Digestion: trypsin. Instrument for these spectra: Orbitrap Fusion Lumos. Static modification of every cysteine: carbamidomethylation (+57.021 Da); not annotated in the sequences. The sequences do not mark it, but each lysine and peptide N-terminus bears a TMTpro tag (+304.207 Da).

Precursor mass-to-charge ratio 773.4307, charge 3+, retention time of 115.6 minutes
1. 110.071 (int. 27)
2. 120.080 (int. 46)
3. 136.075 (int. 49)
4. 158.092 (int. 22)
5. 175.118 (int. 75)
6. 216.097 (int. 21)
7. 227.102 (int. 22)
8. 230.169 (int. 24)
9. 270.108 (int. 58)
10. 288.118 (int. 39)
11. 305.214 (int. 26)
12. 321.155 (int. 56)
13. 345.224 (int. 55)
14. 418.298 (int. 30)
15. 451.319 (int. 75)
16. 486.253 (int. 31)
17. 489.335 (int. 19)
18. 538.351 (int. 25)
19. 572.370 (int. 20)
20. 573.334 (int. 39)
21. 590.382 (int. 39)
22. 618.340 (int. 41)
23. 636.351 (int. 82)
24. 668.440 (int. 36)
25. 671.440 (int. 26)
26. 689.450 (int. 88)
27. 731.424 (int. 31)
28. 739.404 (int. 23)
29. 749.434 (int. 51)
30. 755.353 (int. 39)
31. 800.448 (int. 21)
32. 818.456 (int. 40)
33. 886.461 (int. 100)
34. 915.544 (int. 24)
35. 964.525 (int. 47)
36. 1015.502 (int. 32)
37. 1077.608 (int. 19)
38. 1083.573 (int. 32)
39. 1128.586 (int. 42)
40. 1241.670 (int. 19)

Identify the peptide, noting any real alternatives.
ETTISQLLIEPTDLDIGR
P(correct): 99%

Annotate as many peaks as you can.
y(1)-NH3 = 158.092 | y(1) = 175.118 | int(SQ) = 216.097 | int(EP) = 227.102 | whole tag = 305.214 | y(3) = 345.224 | y(5) = 573.334 | b(3)-H2O = 618.340 | b(3) = 636.351 | b(4)-H2O = 731.424 | b(4) = 749.434 | b(5)-H2O = 818.456 | y(8) = 886.461 | b(6) = 964.525 | y(9) = 1015.502 | b(7) = 1077.608 | y(10) = 1128.586 | y(11) = 1241.670